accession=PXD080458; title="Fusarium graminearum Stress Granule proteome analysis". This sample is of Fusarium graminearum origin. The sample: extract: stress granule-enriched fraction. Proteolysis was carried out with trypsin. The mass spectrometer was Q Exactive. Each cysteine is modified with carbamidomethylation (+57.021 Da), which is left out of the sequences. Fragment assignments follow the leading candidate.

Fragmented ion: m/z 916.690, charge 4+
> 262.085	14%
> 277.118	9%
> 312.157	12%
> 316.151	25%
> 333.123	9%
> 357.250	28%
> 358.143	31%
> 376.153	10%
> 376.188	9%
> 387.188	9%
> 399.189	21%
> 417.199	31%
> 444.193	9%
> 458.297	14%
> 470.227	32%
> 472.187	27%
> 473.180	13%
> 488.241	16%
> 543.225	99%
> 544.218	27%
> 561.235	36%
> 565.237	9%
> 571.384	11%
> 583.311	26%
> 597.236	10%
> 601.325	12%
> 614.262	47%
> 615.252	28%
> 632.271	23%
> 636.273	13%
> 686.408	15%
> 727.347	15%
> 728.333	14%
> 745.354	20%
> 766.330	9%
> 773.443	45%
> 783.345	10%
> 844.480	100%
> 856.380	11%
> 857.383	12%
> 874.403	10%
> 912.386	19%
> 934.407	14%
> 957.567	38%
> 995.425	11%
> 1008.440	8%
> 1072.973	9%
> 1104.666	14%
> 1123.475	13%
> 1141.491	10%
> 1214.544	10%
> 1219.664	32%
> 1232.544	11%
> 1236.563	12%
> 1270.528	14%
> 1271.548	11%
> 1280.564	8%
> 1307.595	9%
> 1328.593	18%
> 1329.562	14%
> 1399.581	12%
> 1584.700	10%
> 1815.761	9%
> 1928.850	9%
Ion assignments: y3 357.250, y4 458.297, y5 571.384, y6 686.408, y7 773.443, y8 844.480, y9 957.567, y11 1219.664, b3 376.153, b5 561.235, b6 632.271, b7 745.354, b8 874.403, b11 1232.544, b17^2+ 934.407, b23^2+ 1280.564, y11-H2O^2+ 601.325, b3-CH4SO 312.157, b3-H2O 358.143, b4-H2O 472.187, b5-H2O 543.225, b6-H2O 614.262, b6-NH3 615.252, b7-H2O 727.347, b7-NH3 728.333, b8-H2O 856.380, b8-NH3 857.383, b11-H2O 1214.544, b23-H2O^2+ 1271.548, internal M[Oxidation]N 262.085, internal FE 277.118, internal SLD 316.151, internal M[Oxidation]NA 333.123, internal LDF 376.188, internal IASD 387.188, internal TSLD 417.199, internal PHSQD 565.237, internal PHSQDA 636.273
Hits:
#1 EVM[Oxidation]NAALEETQPHSQDAFETSLDFIASDITIPK (confidence 99%)
Chemical formula: C159H247N39O58S; Calculated mass: 3662.7298 Da; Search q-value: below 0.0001; Residues the ladder does not order: E1-M3, N4-A5, E9-Q11, P12-A17, F18-L22, I31-K33